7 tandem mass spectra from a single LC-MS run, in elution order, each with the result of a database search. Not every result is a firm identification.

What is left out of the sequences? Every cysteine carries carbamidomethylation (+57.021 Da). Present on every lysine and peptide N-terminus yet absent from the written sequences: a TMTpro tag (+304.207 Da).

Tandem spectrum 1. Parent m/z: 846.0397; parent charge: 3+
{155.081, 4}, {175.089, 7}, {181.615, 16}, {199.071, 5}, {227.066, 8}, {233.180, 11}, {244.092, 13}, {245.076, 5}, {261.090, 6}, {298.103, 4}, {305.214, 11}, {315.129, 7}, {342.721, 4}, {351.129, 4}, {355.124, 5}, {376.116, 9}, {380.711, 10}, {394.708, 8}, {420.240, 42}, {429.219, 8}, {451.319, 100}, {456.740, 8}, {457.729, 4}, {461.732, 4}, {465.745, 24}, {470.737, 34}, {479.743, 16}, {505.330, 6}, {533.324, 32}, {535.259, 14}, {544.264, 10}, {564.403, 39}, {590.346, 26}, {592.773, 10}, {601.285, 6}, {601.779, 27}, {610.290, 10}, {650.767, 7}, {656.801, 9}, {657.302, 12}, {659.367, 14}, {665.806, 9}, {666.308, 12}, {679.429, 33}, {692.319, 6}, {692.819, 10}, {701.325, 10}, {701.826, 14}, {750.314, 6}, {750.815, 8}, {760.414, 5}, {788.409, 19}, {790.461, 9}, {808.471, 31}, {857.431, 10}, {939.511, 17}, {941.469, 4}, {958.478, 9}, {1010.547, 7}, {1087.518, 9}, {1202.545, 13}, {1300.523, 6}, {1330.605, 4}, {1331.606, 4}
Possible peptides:
#1 DIGS[Phospho]ES[Phospho]TEDQAMEDIK 60%
#2 DIGS[Phospho]EST[Phospho]EDQAMEDIK 35%
Same sequence; the site is what is uncertain.
Protein match: Alpha-S1-casein (CSN1S1, P02662)
Position in protein: 58-73
Labelled peaks, assuming the first:
y1: 451.32
y2: 564.40
y3: 679.43
y4: 808.47
y5: 939.51
y6: 1010.55
b1: 420.24
b2: 533.32
b3: 590.35
y4-H2O: 790.46
b4-H3PO4: 659.37
b5-H3PO4: 788.41
b9-H3PO4: 1300.52
a2: 505.33
int(ED-H2O): 227.07
int(DQ): 244.09
int(ED): 245.08
int(ME): 261.09
int(DQA): 315.13
int(MED): 376.12
tag ion: 305.21

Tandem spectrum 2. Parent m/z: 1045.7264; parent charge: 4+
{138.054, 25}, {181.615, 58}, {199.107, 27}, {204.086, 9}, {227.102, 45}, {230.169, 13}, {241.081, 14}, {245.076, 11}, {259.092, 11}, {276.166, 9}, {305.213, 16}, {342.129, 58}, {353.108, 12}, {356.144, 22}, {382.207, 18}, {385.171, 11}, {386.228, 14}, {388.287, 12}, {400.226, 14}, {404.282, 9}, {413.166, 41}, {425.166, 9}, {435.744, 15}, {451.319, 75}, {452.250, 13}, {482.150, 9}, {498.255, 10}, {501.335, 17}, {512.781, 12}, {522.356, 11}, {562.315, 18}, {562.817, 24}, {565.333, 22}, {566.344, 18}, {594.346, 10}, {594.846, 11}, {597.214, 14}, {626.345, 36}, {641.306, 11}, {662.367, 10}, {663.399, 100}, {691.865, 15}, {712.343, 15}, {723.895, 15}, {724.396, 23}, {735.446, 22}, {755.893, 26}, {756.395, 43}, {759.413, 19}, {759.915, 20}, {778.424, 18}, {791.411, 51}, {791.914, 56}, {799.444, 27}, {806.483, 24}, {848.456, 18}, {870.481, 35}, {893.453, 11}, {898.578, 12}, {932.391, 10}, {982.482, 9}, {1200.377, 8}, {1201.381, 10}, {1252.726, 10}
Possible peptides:
#1 M[Oxidation]LPHAPGVQMQAIPEDAIPEES[Phospho]GDEDEDDPDK 90%
Protein match: Histone deacetylase 1 (HDAC1, Q13547)
Position in protein: 372-403
Labelled peaks:
y1: 451.32
y2: 566.34
y3: 663.40
y4: 778.42
y5: 893.45
b1: 452.25
b2: 565.33
b4: 799.44
b4++: 400.23
b5: 870.48
b5++: 435.74
b7++: 512.78
b8++: 562.32
b9++: 626.35
b10++: 691.87
b11++: 755.89
b12++: 791.41
b2-CH4SO: 501.34
b4-CH4SO: 735.45
b5-CH4SO: 806.48
int(PED): 342.13
int(PEE): 356.14
int(PGVQ): 382.21
int(PEDA): 413.17
int(PGVQMQ): 641.31
tag ion: 305.21
b8++ M+1: 562.82
b11++ M+1: 756.40
b12++ M+1: 791.91

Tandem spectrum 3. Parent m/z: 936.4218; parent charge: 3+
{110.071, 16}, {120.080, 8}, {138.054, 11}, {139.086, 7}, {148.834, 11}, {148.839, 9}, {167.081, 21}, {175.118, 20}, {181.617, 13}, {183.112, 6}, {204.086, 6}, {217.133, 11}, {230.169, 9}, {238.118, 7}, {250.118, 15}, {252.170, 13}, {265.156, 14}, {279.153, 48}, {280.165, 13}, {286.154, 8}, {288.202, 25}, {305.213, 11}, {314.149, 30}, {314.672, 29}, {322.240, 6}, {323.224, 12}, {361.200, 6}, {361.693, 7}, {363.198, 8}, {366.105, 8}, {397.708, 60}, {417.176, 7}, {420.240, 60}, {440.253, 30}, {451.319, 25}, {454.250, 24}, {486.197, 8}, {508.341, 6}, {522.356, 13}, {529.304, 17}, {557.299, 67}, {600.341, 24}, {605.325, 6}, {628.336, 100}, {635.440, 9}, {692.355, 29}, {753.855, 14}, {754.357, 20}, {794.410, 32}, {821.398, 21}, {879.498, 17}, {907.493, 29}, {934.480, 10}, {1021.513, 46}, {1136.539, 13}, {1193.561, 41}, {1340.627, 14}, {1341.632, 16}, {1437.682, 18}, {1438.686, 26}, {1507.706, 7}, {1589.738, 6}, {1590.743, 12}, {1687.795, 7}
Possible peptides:
#1 DHAPS[Phospho]IPTS[Phospho]PFGDSLESSTELR 95%
Protein match: Microtubule cross-linking factor 1 (MTCL1, Q9Y4B5)
Position in protein: 614-635
Labelled peaks:
y1: 175.12
y2: 288.20
y5: 605.33
y6: 692.36
y7: 821.40
y8: 934.48
y9: 1021.51
y10: 1136.54
y11: 1193.56
y12: 1340.63
y13: 1437.68
b1: 420.24
b2: 557.30
b2++: 279.15
b3: 628.34
b3++: 314.67
b4++: 363.20
y14-H3PO4++: 753.86
b5-H3PO4: 794.41
b5-H3PO4++: 397.71
b6-H3PO4: 907.49
b6-H3PO4++: 454.25
a2: 529.30
a3: 600.34
int(PTS[Phospho]): 366.11
int(PFGD): 417.18
immonium H: 110.07
immonium F: 120.08
tag ion: 305.21
y14-H3PO4++ M+1: 754.36
y12 M+1: 1341.63
y13 M+1: 1438.69

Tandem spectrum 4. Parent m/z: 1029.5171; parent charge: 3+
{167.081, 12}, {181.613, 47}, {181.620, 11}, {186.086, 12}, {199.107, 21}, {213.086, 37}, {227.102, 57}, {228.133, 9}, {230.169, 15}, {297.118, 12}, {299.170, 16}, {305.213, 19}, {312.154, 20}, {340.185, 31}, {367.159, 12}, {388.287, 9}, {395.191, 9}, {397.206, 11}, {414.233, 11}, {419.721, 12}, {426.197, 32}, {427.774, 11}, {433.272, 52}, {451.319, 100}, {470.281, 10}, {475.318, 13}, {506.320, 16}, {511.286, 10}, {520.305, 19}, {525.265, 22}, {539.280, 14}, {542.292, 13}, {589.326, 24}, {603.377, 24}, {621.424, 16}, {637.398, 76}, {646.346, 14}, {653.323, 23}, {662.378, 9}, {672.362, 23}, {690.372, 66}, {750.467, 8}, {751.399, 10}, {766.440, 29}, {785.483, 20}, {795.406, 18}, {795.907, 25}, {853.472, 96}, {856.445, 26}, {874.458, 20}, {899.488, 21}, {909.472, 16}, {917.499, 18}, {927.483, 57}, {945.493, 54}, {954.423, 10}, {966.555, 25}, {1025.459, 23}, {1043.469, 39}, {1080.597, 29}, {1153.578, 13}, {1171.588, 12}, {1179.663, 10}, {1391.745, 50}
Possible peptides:
#1 QSS[Phospho]TPSAPELGQQPDVNISEWK 50%
#2 QSST[Phospho]PSAPELGQQPDVNISEWK 45%
Same sequence; the site is what is uncertain.
Protein match: Phosphorylase b kinase regulatory subunit beta (PHKB, Q93100)
Position in protein: 699-720
Labelled peaks, assuming the first:
y1: 451.32
y2: 637.40
y3: 766.44
y4: 853.47
y5: 966.56
y6: 1080.60
y7: 1179.66
y9: 1391.75
b1: 433.27
b2: 520.31
b7: 1043.47
y10-H2O++: 751.40
b3-H3PO4: 589.33
b4-H3PO4: 690.37
b6-H3PO4: 874.46
b6-H2O: 954.42
b7-H3PO4: 945.49
b7-H2O: 1025.46
b9-H3PO4: 1171.59
int(GQ): 186.09
int(TP): 199.11
int(PD): 213.09
int(PE): 227.10
int(NI): 228.13
int(LGQ): 299.17
int(PDV): 312.15
int(PEL): 340.19
int(PELG): 397.21
int(VNIS): 414.23
int(PDVN): 426.20
int(PELGQ): 525.27
int(PDVNI): 539.28
int(PELGQQ): 653.32
tag ion: 305.21

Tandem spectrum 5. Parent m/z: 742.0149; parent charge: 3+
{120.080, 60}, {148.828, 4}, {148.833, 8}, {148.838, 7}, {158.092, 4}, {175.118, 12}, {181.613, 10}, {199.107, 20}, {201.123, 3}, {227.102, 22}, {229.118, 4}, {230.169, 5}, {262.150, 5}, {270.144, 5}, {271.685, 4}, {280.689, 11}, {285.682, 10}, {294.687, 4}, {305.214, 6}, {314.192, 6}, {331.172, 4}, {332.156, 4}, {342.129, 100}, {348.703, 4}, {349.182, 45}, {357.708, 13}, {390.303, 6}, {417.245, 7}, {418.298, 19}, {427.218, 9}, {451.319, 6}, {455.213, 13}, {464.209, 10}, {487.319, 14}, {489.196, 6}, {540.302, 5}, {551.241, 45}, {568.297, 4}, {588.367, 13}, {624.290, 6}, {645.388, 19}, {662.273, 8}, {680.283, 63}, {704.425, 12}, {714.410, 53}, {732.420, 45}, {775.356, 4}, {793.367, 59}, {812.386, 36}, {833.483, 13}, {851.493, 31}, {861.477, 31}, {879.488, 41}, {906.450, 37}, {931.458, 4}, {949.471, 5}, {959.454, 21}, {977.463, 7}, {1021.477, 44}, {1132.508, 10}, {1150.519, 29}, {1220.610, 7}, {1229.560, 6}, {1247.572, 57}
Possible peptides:
#1 LS[Phospho]TGSFPEDLLESDSSR 85%
#2 LST[Phospho]GSFPEDLLESDSSR 10%
Same sequence; the site is what is uncertain.
Protein match: Rho guanine nucleotide exchange factor 11 (ARHGEF11, O15085)
Position in protein: 588-604
Labelled peaks, assuming the first:
y1: 175.12
y2: 262.15
y3: 349.18
y4: 464.21
y5: 551.24
y6: 680.28
y7: 793.37
y8: 906.45
y9: 1021.48
y10: 1150.52
y11: 1247.57
y11++: 624.29
b1: 418.30
b6: 977.46
y1-NH3: 158.09
y3-H2O: 331.17
y3-NH3: 332.16
y6-H2O: 662.27
y7-H2O: 775.36
y10-H2O: 1132.51
y11-H2O: 1229.56
b2-H3PO4: 487.32
b3-H3PO4: 588.37
b4-H3PO4: 645.39
b5-H3PO4: 732.42
b5-H2O: 812.39
b6-H3PO4: 879.49
b6-H2O: 959.45
b9-H3PO4: 1220.61
a1: 390.30
a6: 949.47
int(PE-CO): 199.11
int(DL-CO): 201.12
int(PE): 227.10
int(DL): 229.12
int(PED): 342.13
int(PEDL): 455.21
int(FPED): 489.20
int(PEDLL): 568.30
immonium F: 120.08
tag ion: 305.21

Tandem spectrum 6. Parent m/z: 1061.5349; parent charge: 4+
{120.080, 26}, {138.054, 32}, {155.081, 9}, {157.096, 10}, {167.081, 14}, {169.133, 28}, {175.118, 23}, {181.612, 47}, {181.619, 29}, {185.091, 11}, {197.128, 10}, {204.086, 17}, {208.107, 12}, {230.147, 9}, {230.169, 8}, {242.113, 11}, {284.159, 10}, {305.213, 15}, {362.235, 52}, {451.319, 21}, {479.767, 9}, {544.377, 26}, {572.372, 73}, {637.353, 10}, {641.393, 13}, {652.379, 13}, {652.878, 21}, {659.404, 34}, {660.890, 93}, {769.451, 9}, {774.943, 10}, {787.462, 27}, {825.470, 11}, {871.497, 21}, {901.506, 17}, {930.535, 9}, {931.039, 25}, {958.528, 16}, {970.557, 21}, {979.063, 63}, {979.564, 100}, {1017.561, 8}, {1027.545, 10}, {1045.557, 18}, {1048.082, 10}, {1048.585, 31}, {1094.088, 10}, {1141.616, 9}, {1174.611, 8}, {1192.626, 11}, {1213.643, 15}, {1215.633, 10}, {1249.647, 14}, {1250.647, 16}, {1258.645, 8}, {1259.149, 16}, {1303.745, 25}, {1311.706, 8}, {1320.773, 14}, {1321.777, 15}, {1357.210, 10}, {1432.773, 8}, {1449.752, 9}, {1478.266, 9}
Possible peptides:
#1 GPLSQNGSFGPSPVSGGECS[Phospho]PPLTVEPPVRPLSATLNR 60%
#2 GPLSQNGSFGPS[Phospho]PVSGGECSPPLTVEPPVRPLSATLNR 15%
#3 GPLSQNGSFGPSPVS[Phospho]GGECSPPLTVEPPVRPLSATLNR 15%
Same sequence; the site is what is uncertain.
Protein match: Transport and Golgi organization protein 1 homolog (MIA3, Q5JRA6)
Position in protein: 1659-1696
Labelled peaks, assuming the first:
y1: 175.12
y8: 871.50
y12: 1320.77
y12++: 660.89
y14++: 774.94
y15++: 825.47
y17++: 930.54
y18++: 979.06
b1: 362.24
b3: 572.37
b4: 659.40
b5: 787.46
b6: 901.51
b7: 958.53
b8: 1045.56
b9: 1192.63
b10: 1249.65
y12-NH3: 1303.75
y12-NH3++: 652.38
y18-NH3++: 970.56
y24-H3PO4++: 1258.65
b4-H2O: 641.39
b5-H2O: 769.45
b8-H2O: 1027.55
b9-H2O: 1174.61
a3: 544.38
a8: 1017.56
int(GP): 155.08
int(PS-CO): 157.10
int(PS-H2O): 167.08
int(PV-CO): 169.13
int(PS): 185.09
int(PV): 197.13
int(GPS): 242.11
int(SPV): 284.16
int(PPLTVE): 637.35
immonium F: 120.08
tag ion: 305.21
y18++ M+1: 979.56
b10 M+1: 1250.65
y24-H3PO4++ M+1: 1259.15
y12 M+1: 1321.78

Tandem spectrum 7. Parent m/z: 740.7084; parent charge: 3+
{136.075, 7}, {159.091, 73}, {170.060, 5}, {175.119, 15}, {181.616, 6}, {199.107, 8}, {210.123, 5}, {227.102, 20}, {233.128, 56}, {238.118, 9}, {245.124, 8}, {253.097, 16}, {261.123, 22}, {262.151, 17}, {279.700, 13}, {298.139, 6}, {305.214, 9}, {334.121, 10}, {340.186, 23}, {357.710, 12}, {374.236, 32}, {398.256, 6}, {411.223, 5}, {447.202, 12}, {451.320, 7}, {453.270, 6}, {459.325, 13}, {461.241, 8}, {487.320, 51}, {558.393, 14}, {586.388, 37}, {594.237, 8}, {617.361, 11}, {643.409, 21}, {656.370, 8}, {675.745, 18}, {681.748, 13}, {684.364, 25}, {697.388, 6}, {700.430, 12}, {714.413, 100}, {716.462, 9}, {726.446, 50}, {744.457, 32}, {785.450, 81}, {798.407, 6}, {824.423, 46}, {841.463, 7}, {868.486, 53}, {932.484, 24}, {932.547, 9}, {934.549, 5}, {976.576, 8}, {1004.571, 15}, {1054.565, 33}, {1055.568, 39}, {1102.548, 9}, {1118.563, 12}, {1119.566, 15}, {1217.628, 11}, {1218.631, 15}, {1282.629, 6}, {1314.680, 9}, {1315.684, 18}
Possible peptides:
#1 S[Phospho]LVGTPYWM[Oxidation]APELISR 99%
Protein match: Serine/threonine-protein kinase PAK 4 (PAK4, O96013)
Position in protein: 474-489
Labelled peaks:
y1: 175.12
y2: 262.15
y5: 617.36
y6: 714.41
y6++: 357.71
y7: 785.45
y8: 932.48
y9: 1118.56
b3: 684.36
b7: 1102.55
y2-NH3: 245.12
y6-NH3: 697.39
y8-CH4SO: 868.49
y9-CH4SO: 1054.57
y10-CH4SO: 1217.63
y11-CH4SO: 1314.68
b2-H3PO4: 487.32
b3-H3PO4: 586.39
b4-H3PO4: 643.41
b5-H3PO4: 744.46
b5-H2O: 824.42
b7-H3PO4: 1004.57
a3: 656.37
int(TP): 199.11
int(PE): 227.10
int(PY-CO): 233.13
int(PY): 261.12
int(APE): 298.14
int(WM[Oxidation]): 334.12
int(PEL): 340.19
int(APEL): 411.22
int(PYW): 447.20
int(PELI): 453.27
int(PYWM[Oxidation]): 594.24
immonium Y: 136.08
immonium W: 159.09
tag ion: 305.21
y9-CH4SO M+1: 1055.57
y9 M+1: 1119.57
y10-CH4SO M+1: 1218.63

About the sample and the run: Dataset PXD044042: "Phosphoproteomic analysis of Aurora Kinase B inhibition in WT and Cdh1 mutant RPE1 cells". Sample: Homo sapiens. Recorded for this sample: strain: RPE1; material: cells; tmt mix: wild type and Cdh1 mutant, barasertib and untreated. Protein cleavage by trypsin. For these measurements the instrument was Orbitrap Eclipse and fragmentation was done by HCD.